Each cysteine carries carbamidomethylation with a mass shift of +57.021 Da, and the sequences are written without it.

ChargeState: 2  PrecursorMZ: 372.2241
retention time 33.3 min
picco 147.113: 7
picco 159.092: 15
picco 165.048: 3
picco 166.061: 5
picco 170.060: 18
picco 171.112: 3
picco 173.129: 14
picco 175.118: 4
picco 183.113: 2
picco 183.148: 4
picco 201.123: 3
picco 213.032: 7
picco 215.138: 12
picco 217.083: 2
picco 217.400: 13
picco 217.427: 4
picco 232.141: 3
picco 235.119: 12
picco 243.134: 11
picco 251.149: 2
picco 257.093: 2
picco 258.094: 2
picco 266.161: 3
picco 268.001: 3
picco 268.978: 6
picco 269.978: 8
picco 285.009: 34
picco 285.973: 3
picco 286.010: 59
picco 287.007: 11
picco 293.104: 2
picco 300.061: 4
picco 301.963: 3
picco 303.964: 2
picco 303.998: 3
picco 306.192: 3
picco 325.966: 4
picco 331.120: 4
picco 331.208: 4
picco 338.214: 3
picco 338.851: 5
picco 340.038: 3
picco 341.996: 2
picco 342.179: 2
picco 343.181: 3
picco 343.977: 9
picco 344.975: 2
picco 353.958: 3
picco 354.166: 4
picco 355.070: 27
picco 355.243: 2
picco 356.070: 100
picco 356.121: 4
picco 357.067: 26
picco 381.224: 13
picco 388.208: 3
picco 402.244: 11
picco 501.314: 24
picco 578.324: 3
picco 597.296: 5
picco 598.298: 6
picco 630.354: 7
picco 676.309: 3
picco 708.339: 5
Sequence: LEVAVGR
Probability correct: 90%
Modified residues: none | Calculated mass: 742.4337 Da | Precursor mass error: -0.1 ppm | Explained intensity: 13% | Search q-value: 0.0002 | Observed mass: 742.434 Da | Residues whose order the peaks leave open: none
Peak identities: 175.118 -> y1; 215.138 -> a2; 232.141 -> y2; 243.134 -> b2; 331.208 -> y3; 402.244 -> y4; 501.314 -> y5; 630.354 -> y6

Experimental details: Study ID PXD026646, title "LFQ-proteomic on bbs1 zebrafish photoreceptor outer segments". In terms of species, the sample is from Danio rerio. Sample details: material: photoreceptor outer segments (retina); genotype: bbs1 knockout; time: adult, 5 months; extract: sucrose gradient enriched outer segments. Protein digestion was performed with trypsin. Instrument: Q Exactive HF; fragmentation: HCD.